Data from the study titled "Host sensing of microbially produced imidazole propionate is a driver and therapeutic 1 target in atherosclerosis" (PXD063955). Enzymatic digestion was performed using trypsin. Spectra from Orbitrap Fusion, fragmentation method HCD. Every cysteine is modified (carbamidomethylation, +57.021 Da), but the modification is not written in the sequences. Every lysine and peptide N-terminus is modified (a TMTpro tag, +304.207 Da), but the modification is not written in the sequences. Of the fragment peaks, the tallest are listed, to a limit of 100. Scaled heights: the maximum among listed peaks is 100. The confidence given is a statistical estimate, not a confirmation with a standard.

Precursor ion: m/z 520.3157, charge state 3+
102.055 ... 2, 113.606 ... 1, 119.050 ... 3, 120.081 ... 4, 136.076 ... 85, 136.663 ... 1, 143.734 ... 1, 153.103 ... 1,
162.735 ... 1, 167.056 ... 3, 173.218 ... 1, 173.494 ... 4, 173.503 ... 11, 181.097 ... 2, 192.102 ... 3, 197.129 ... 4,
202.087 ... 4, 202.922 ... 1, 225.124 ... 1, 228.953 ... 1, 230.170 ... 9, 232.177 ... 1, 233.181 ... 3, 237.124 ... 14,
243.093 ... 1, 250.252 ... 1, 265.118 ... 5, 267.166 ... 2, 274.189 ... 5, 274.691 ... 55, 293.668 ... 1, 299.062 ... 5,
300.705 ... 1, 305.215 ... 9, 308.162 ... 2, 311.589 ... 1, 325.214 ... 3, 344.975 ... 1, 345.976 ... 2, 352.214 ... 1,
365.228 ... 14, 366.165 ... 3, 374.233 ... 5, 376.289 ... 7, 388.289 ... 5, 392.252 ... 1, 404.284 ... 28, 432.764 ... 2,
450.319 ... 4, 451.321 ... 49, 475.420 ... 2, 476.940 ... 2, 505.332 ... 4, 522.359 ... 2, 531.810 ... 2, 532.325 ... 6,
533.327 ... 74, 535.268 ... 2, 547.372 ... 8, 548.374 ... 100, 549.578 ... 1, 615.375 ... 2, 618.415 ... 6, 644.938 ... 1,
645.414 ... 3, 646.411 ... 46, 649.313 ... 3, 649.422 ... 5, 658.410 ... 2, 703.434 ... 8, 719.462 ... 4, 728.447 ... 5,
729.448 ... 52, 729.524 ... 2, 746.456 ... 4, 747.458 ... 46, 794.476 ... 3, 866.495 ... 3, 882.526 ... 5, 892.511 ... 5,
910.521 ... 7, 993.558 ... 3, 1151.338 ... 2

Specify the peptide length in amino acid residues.
8 residues long.

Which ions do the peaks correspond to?
y1+	451.321
y2+	548.374
y2++	274.691
y3+	649.422
y3++	325.214
b1+	404.284
b2+	533.327
b3+	646.411
b4+	747.458
b5+	910.521
y4-H2O+	794.476
b4-H2O+	729.448
b5-H2O+	892.511
b6-H2O+	993.558
a1+	376.289
a2+	505.332
a3+	618.415
a4+	719.462
a5+	882.526
internal TY-CO	237.124
internal TY	265.118
internal TYT	366.165
imm E	102.055
imm Y	136.076
tag ion	305.215

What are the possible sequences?
VEITYTPK
Conf.: 99%

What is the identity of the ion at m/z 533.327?
The identity of the m/z 533.327 peak is b2+: the first 2 residues (VE), charge 1+.

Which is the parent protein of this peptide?
Isocitrate dehydrogenase [NADP] cytoplasmic (Idh1, O88844), residues 152 to 159.